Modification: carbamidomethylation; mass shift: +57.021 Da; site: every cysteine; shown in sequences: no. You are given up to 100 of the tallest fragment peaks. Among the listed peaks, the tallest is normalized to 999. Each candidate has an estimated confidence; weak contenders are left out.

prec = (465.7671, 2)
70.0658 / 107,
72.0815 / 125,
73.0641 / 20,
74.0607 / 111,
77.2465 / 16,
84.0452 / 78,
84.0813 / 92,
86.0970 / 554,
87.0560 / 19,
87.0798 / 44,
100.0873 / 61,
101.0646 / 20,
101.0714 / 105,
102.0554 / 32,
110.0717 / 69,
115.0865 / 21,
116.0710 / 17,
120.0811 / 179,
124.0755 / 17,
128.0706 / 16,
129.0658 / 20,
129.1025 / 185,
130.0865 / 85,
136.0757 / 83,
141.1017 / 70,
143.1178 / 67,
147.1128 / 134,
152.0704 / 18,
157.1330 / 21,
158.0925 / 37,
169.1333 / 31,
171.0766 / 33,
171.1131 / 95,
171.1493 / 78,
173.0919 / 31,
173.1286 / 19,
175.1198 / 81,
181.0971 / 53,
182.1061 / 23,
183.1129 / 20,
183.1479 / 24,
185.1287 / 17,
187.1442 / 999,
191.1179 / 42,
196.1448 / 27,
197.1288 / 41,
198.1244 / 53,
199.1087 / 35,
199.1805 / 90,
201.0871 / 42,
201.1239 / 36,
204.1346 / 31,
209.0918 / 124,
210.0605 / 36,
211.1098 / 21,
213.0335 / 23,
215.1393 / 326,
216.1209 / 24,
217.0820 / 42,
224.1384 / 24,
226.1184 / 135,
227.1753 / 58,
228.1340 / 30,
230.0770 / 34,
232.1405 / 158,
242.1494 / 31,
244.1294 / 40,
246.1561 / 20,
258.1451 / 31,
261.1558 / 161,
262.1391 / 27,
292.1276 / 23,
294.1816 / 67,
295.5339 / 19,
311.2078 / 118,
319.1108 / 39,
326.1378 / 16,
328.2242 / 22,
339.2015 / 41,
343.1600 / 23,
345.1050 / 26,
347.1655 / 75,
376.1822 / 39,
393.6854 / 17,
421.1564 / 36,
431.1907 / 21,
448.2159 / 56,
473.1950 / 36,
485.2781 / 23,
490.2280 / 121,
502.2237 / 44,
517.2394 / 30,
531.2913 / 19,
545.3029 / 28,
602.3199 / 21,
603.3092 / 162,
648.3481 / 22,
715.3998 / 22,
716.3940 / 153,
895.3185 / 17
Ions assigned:
147.1128 → y1 +K
261.1558 → y2 +N
376.1822 → y3 +D
490.2280 → y4 +N
603.3092 → y5 +L
716.3940 → y6 +I
215.1393 → b2 +TL
328.2242 → b3 +I
129.1025 → y1-H2O
130.0865 → y1-NH3
244.1294 → y2-NH3
473.1950 → y4-NH3
197.1288 → b2-H2O
74.0607 → a1
187.1442 → a2
199.1805 → int(LI-CO)
227.1753 → int(LI)
228.1340 → int(LN)
230.0770 → int(ND)
343.1600 → int(LND)
84.0813 → imm. K-NH3
86.0970 → imm. L/I
87.0560 → imm. N
Proposed peptide: TLILNDNK
Conf.: 0.99
Chemical formula: C40H71N11O14
Precursor mass error: +1.6 ppm
Intensity explained: 50%
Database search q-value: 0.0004
Protein's organism: Caenorhabditis elegans
Observed mass: 929.520 Da

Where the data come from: Organisms in this study: Caenorhabditis elegans and Homo sapiens. For digestion, trypsin was used. Data were collected with HCD fragmentation on Q Exactive HF.